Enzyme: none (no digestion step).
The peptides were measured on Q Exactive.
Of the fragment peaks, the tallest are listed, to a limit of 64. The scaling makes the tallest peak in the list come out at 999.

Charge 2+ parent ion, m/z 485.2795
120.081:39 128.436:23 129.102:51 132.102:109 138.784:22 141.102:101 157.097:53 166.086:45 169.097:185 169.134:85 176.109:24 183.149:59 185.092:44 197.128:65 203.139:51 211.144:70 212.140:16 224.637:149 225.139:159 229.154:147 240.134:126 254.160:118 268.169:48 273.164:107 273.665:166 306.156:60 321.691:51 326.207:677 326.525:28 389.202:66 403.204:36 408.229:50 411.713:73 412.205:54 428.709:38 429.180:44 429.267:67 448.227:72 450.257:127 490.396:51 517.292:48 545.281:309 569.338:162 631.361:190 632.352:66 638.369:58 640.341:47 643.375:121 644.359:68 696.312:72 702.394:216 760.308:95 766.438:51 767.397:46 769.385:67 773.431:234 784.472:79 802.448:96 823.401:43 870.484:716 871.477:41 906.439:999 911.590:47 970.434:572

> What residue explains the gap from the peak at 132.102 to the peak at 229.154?
The difference is 97.052, which corresponds to proline (P), residue mass 97.053.

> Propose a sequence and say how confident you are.
VPAAPAHPPL
How sure: high, 99%

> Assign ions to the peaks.
132.102	y1
169.134	a2
197.128	b2
211.144	y2-H2O
229.154	y2
240.134	int PAA
268.169	b3
306.156	int PAH
326.207	y3
545.281	int PAAPAH
631.361	y6
702.394	y7
773.431	y8
870.484	y9

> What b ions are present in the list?
b2 and b3.

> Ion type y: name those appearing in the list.
y1, y2, y3, y6, y7, y8 and y9.

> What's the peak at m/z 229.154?
m/z: 229.154 | Ion: y2 | Description: the last 2 residues (PL), charge 1+